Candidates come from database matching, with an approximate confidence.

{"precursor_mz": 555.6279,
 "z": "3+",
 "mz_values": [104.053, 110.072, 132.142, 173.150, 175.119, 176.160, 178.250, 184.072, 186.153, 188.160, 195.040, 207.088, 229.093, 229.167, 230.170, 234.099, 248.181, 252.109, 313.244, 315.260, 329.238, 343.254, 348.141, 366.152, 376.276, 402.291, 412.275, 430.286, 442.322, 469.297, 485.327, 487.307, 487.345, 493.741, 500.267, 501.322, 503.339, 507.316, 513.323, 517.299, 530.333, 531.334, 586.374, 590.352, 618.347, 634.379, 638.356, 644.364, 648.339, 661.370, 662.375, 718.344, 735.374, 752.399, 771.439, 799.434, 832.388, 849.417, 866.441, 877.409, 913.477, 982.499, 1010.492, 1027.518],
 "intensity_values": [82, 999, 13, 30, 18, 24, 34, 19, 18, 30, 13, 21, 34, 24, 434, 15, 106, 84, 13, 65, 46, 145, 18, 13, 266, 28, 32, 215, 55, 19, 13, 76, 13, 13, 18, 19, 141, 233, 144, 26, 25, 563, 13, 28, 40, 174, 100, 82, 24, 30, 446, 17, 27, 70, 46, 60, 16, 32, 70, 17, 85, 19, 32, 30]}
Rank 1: [+229.1629]-LSTMHNNMMK[+229.1629] (99%)
Mods: a TMT 6/10/11-plex tag on the N-terminus and a TMT 6/10/11-plex tag on K10
Elemental formula: C64[13C]8H123N17[15N]2O19S3
Bonds covered: 9 of 9
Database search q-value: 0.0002
Source protein: Protein diaphanous homolog 2 (DIAPH2, O60879)
Position in protein: 961-970
Residues the ladder does not order: none
Peak assignments:
imm. M	104.053
imm. H	110.072
internal NN	229.093
cleaved tag	230.170
internal HN	252.109
a1	315.260
b1	343.254
internal HNN	366.152
y1	376.276
a2	402.291
b2-H2O	412.275
b2	430.286
y6-NH3 2+	493.741
a3	503.339
y2	507.316
b3-H2O	513.323
b3	531.334
a4	634.379
y3	638.356
b4-H2O	644.364
b4	662.375
y4-NH3	735.374
y4	752.399
a5	771.439
b5	799.434
y5-NH3	849.417
y5	866.441
b6	913.477
b7-NH3	1010.492
b7	1027.518

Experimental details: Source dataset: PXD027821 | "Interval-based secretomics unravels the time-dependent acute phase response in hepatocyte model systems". Sample organism: Homo sapiens. The study measures time-resolved protein secretion of the hepatocyte cell lines HepG2 and HepaRG after acute-phase stimulation with IL1b or IL6, using short serum-free collection windows over several days. It also tests ADAM and matrix metalloprotease inhibitors, such as TAPI-0, for their effect on cell surface shedding. Samples were multiplexed with TMT labels. Sample conditions: material: secretome (cell culture supernatant). Digested with trypsin. The measurements were made on Q Exactive.